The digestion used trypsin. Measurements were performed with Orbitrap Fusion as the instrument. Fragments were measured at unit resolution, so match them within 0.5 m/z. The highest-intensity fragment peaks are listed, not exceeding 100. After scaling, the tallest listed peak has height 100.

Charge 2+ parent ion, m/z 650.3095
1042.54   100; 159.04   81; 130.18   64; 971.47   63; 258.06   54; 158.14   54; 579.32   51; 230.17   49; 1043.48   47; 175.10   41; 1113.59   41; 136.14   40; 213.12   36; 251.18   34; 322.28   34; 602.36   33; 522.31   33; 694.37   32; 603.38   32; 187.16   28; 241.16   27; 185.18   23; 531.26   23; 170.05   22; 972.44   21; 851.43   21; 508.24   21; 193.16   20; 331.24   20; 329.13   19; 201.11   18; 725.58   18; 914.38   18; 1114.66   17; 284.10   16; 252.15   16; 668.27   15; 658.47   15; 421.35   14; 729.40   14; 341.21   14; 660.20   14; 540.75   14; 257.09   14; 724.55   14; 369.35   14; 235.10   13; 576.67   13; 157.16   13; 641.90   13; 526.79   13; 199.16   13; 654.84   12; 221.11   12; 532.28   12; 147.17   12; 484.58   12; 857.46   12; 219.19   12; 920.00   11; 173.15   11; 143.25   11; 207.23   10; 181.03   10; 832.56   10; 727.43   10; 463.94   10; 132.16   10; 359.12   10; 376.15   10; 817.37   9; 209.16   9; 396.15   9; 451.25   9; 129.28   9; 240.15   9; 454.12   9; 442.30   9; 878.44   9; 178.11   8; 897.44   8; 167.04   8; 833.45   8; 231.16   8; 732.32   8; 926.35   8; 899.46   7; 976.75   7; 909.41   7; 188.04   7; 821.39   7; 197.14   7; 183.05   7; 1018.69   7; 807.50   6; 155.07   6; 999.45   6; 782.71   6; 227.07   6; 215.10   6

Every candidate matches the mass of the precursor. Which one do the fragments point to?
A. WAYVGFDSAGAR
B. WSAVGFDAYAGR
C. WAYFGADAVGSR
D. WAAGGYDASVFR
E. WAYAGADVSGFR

Answer: D (WAAGGYDASVFR). The b and y ions that match come to 8 for A, 2 for B, 6 for C, 13 for D and 7 for E.

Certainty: firm, 99%
Fragment matches: 136.14 Y immonium, 157.16 y1-H2O, 158.14 y1-NH3, 175.10 y1, 230.17 a2, 240.15 b2-H2O, 258.06 b2, 322.28 y2, 329.13 b3, 421.35 y3, 508.24 y4, 579.32 y5, 694.37 y6, 857.46 y7, 897.44 y8-NH3, 914.38 y8, 971.47 y9, 972.44 y9 isotope, 1042.54 y10, 1043.48 y10 isotope, 1113.59 y11, 1114.66 y11 isotope